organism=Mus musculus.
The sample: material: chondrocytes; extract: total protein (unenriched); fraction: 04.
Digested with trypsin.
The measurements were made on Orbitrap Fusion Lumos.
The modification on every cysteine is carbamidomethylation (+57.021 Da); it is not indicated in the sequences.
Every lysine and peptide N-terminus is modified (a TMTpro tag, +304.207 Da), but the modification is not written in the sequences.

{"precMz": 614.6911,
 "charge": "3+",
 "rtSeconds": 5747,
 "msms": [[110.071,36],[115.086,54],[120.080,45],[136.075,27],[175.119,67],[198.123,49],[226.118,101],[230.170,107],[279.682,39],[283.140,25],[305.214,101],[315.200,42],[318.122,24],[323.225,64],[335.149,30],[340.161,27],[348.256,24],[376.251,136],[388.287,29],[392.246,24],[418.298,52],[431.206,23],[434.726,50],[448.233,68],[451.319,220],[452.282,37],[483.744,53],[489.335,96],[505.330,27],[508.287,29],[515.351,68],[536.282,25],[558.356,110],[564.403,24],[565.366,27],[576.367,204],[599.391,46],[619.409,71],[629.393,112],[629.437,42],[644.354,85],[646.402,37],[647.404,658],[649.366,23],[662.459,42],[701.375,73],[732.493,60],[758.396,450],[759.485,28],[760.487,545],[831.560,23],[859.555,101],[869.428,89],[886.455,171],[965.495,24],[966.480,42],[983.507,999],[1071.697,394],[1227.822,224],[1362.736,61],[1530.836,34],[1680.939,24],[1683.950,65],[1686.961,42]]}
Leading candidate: AISALVPQGGPVLCR
ID confidence: 99%
Monoisotopic mass: 1841.0518 Da
Mass error: -0.2 ppm
Matched intensity: 69%
Bonds covered: 13 of 14
Observed mass: 1841.051 Da
Stretches of unproven order: P11-V12
Interpreted peaks:
y1 175.119
PQ-CO internal 198.123
PQ internal 226.118
PQG internal 283.140
whole tag 305.214
y2-NH3 318.122
y2 335.149
PQGG internal 340.161
a1 348.256
b1 376.251
y3-NH3 431.206
y3 448.233
y9-NH3^2+ 483.744
b2 489.335
PQGGPV internal 536.282
b3-H2O 558.356
b3 576.367
a4 619.409
b4-H2O 629.393
y5 644.354
b4 647.404
y6 701.375
a5 732.493
y7 758.396
b5 760.487
a6 831.560
b6 859.555
y8-NH3 869.428
y8 886.455
y9-NH3 966.480
y9 983.507